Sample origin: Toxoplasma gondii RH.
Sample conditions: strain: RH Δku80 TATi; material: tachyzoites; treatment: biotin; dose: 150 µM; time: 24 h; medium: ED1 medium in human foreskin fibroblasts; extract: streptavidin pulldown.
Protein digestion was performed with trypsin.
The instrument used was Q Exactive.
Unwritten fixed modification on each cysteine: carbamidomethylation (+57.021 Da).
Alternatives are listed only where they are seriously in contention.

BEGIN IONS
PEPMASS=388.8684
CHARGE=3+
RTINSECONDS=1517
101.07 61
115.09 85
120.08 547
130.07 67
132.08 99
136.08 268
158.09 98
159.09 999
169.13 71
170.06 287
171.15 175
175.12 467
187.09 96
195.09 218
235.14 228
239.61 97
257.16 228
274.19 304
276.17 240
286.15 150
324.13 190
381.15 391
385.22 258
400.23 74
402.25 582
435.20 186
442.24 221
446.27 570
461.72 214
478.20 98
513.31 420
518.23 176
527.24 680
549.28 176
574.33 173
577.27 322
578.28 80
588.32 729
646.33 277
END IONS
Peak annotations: 175.12 y1 +R, 274.19 y2 +V, 402.25 y3 +Q, 588.32 y4 +W, 195.09 b2 +GH, 324.13 b3 +E, 381.15 b4 +G, 478.20 b5 +P, 239.61 b5^2, 577.27 b6 +V, 158.09 y1-NH3, 257.16 y2-NH3, 385.22 y3-NH3, 286.15 y4-NH3^2, 549.28 a6, 101.07 Imm-Q, 159.09 Imm-W
Peptide: GHEGPVWQVR
How sure: firm
Also possible: none in contention
Mods: none
Chemical formula: C52H77N17O14
Calculated mass: 1163.5836 Da
Error: -0.2 ppm
Backbone bonds with an ion: 8 of 9
Protein's organism: Toxoplasma gondii
Observed mass: 1163.583 Da
Stretches of unproven order: G1-H2
Further peaks fit a co-eluting peptide: VRDAFGAGLTR/3 at m/z 388.22, with 276.17 y2, 442.24 b4, 446.27 y4, 574.33 y6, 646.33 b6